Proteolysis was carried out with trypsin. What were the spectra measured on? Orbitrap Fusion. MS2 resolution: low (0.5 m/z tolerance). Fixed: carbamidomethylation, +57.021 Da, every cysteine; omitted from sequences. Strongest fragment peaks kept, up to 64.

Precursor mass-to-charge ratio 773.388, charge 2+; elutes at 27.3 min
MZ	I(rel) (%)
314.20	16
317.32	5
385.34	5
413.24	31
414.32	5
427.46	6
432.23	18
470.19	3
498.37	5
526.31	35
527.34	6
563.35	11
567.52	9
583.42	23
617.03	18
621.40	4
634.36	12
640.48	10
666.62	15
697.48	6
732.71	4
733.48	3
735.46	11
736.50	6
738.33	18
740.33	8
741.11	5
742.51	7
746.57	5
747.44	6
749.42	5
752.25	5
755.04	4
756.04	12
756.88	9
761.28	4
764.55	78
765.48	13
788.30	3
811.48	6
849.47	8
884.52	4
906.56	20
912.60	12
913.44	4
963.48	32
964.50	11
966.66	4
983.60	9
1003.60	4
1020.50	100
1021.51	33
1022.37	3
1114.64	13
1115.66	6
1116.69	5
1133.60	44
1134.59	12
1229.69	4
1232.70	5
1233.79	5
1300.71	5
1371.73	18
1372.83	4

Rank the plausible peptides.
{"DVVVIGGGNTAMDAAR": "confident, 99%"}

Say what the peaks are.
314.20 (b3), 317.32 (y3), 385.34 (a4), 413.24 (b4), 432.23 (y4), 498.37 (a5), 526.31 (b5), 527.34 (b5 M+1), 563.35 (y5), 567.52 (y12^2), 583.42 (b6), 617.03 (y13^2), 634.36 (y6), 640.48 (b7), 666.62 (y14^2), 697.48 (b8), 735.46 (y7), 736.50 (y7 M+1), 764.55 (prec-H2O^2), 811.48 (b9), 849.47 (y8), 884.52 (a10), 906.56 (y9), 912.60 (b10), 913.44 (b10 M+1), 963.48 (y10), 964.50 (y10 M+1), 966.66 (b11-NH3), 983.60 (b11), 1020.50 (y11), 1021.51 (y11 M+1), 1114.64 (b12), 1133.60 (y12), 1134.59 (y12 M+1), 1229.69 (b13), 1232.70 (y13), 1233.79 (y13 M+1), 1300.71 (b14), 1371.73 (b15), 1372.83 (b15 M+1)